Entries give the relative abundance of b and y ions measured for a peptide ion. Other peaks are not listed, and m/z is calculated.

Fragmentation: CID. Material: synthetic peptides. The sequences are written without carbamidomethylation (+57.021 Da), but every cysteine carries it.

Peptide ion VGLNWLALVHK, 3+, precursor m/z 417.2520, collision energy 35
* 157.097 <2> <b2>
* 284.172 <3> <y2>
* 383.240 <3> <y3>
* 384.224 <1> <b4>
* 490.787 <4> <y8 2+>
* 496.324 <4> <y4>
* 547.329 <17> <y9 2+>
* 567.361 <14> <y5>
* 570.303 <2> <b5>
* 575.840 <100> <y10 2+>
* 680.445 <1> <y6>
* 683.388 <1> <b6>

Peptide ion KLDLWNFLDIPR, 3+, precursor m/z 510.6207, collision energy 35
* 272.172 <9> <y2>
* 307.187 <12> <y5 2+>
* 328.692 <2> <b5 2+>
* 380.721 <7> <y6 2+>
* 385.256 <17> <y3>
* 437.743 <6> <y7 2+>
* 459.248 <50> <b7 2+>
* 470.297 <4> <b4>
* 500.283 <100> <y4>
* 515.790 <5> <b8 2+>
* 530.782 <2> <y8 2+>
* 573.303 <10> <b9 2+>
* 613.367 <41> <y5>
* 629.845 <5> <b10 2+>
* 656.377 <6> <b5>
* 760.435 <4> <y6>
* 770.420 <18> <b6>
* 917.488 <28> <b7>
* 1145.599 <1> <b9>

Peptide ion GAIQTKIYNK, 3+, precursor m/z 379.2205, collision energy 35
* 129.066 <7> <b2>
* 147.113 <1> <y1>
* 242.150 <3> <b3>
* 269.155 <2> <y4 2+>
* 300.179 <5> <b6 2+>
* 333.203 <1> <y5 2+>
* 356.721 <4> <b7 2+>
* 370.208 <5> <b4>
* 424.219 <6> <y3>
* 447.756 <9> <y7 2+>
* 495.274 <6> <b9 2+>
* 504.298 <100> <y8 2+>
* 537.303 <6> <y4>
* 539.816 <3> <y9 2+>
* 599.351 <2> <b6>

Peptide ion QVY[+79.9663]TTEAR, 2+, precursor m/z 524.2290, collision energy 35
* 175.119 <12> <y1>
* 228.134 <7> <b2>
* 246.156 <100> <y2>
* 375.199 <50> <y3>
* 410.665 <51> <y6 2+>
* 460.200 <7> <y7 2+>
* 471.164 <4> <b3>
* 476.246 <64> <y4>
* 572.212 <1> <b4>
* 577.294 <44> <y5>
* 673.259 <2> <b5>
* 802.302 <5> <b6>
* 820.324 <68> <y6>
* 873.339 <2> <b7>
* 919.392 <3> <y7>

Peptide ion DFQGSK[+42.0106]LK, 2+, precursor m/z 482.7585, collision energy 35
* 147.113 <3> <y1>
* 260.197 <5> <y2>
* 263.103 <30> <b2>
* 351.711 <42> <y6 2+>
* 391.161 <23> <b3>
* 425.245 <6> <y7 2+>
* 430.302 <9> <y3>
* 448.183 <6> <b4>
* 517.334 <9> <y4>
* 535.215 <3> <b5>
* 574.356 <100> <y5>
* 702.414 <59> <y6>
* 705.320 <4> <b6>
* 818.404 <13> <b7>

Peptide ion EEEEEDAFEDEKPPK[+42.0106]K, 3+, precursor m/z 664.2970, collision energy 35
* 256.166 <1> <y4 2+>
* 259.092 <21> <b2>
* 320.213 <2> <y5 2+>
* 384.734 <3> <y6 2+>
* 388.135 <9> <b3>
* 414.271 <2> <y3>
* 442.248 <11> <y7 2+>
* 506.769 <28> <y8 2+>
* 511.324 <20> <y4>
* 517.178 <2> <b4>
* 580.303 <53> <y9 2+>
* 615.822 <53> <y10 2+>
* 639.419 <4> <y5>
* 646.220 <16> <b5>
* 673.335 <54> <y11 2+>
* 737.857 <77> <y12 2+>
* 768.461 <3> <y6>
* 802.378 <100> <y13 2+>
* 832.284 <1> <b7>
* 866.899 <45> <y14 2+>
* 883.488 <2> <y7>
* 931.421 <1> <y15 2+>
* 1012.531 <2> <y8>

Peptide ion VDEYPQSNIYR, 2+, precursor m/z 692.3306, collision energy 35
* 215.103 <4> <b2>
* 338.182 <6> <y2>
* 344.145 <13> <b3>
* 439.230 <8> <y7 2+>
* 451.266 <3> <y3>
* 507.209 <24> <b4>
* 520.762 <9> <y8 2+>
* 565.309 <3> <y4>
* 585.283 <4> <y9 2+>
* 604.261 <1> <b5>
* 642.796 <2> <y10 2+>
* 652.341 <7> <y5>
* 732.320 <3> <b6>
* 780.400 <3> <y6>
* 877.453 <100> <y7>
* 933.395 <1> <b8>
* 1040.516 <11> <y8>
* 1046.479 <4> <b9>
* 1169.559 <3> <y9>
* 1209.542 <3> <b10>